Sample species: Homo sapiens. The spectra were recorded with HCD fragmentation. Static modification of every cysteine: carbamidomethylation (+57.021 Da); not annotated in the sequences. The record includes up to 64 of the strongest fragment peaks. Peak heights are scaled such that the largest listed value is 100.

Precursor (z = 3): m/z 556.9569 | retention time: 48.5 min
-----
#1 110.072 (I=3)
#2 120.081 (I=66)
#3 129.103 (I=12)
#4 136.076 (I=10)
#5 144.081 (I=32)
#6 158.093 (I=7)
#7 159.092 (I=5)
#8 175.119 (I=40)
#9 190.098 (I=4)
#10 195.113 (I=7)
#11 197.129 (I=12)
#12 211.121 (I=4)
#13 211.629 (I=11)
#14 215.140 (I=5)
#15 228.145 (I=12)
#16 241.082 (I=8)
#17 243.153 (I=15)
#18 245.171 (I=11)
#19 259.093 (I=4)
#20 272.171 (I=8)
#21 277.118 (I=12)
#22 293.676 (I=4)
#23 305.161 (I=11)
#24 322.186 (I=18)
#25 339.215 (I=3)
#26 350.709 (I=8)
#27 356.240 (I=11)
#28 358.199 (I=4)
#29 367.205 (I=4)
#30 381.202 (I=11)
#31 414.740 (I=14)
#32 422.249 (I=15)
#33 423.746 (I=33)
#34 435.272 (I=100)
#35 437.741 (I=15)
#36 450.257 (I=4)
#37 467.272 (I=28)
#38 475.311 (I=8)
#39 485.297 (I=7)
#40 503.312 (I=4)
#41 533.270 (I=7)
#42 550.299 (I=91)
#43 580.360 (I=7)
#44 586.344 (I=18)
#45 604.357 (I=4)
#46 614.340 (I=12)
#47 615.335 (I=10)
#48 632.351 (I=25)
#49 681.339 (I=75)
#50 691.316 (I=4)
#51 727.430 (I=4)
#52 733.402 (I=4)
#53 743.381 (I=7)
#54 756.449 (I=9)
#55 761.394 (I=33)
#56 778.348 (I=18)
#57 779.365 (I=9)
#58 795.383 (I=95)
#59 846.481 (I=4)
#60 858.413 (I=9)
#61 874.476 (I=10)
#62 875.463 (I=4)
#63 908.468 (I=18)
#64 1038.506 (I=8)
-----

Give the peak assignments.
175.119 -> y1 +R, 322.186 -> y2 +F, 435.272 -> y3 +L, 550.299 -> y4 +D, 681.339 -> y5 +M, 795.383 -> y6 +N, 908.468 -> y7 +L, 228.145 -> b2 +RA, 356.240 -> b3 +K, 503.312 -> b4 +F, 632.351 -> b5 +E, 761.394 -> b6 +E, 381.202 -> b6^2+, 874.476 -> b7 +L, 437.741 -> b7^2+, 158.093 -> y1-17, 305.161 -> y2-17, 533.270 -> y4-17, 778.348 -> y6-17, 211.121 -> b2-17, 339.215 -> b3-17, 485.297 -> b4-18, 243.153 -> b4-18^2+, 614.340 -> b5-18, 743.381 -> b6-18, 475.311 -> a4, 604.357 -> a5, 733.402 -> a6, 846.481 -> a7, 241.082 -> int. EE-18, 259.093 -> int. EE, 277.118 -> int. FE, 120.081 -> imm(F)

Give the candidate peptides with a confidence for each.
* RAKFEELNMDLFR 99%